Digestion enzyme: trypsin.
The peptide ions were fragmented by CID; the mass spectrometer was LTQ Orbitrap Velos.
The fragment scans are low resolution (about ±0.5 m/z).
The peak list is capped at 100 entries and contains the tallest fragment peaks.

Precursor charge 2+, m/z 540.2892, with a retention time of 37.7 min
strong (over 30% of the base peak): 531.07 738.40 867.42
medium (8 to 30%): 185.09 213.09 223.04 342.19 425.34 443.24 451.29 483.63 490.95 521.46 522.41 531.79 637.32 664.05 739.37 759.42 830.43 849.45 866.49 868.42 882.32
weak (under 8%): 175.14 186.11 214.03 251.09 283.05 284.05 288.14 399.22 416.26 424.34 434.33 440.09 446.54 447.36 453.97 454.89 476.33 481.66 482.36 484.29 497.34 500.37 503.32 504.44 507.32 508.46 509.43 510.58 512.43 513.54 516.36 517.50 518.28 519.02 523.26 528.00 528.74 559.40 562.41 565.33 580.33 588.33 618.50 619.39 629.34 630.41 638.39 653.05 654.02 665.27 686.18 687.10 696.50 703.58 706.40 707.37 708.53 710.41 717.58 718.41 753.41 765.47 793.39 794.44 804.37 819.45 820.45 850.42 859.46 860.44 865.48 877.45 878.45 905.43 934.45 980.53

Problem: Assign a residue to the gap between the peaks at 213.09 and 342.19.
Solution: For a gap of 129.10, the match is glutamate (E), with residue mass 129.04.

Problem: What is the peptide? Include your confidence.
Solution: VLETGEYIR - 99%

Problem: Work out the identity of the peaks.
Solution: 867.42: y7; 531.07: prec-H2O^2+; 738.40: y6; 637.32: y5; 868.42: y7 13C; 213.09: b2; 185.09: a2; 849.45: y7-H2O; 451.29: y3; 490.95: y8^2+; 425.34: y7-H2O^2+ or b4-H2O; 443.24: b4; 739.37: y6 13C; 342.19: b3; 580.33: y4; 638.39: y5 13C; 980.53: y8; 288.14: y2; 905.43: b8; 629.34: b6; 175.14: y1

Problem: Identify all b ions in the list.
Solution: b2, b3, b4, b6 and b8.

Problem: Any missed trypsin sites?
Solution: No missed cleavages.

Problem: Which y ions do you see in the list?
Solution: y1, y2, y3, y4, y5, y6, y7 and y8.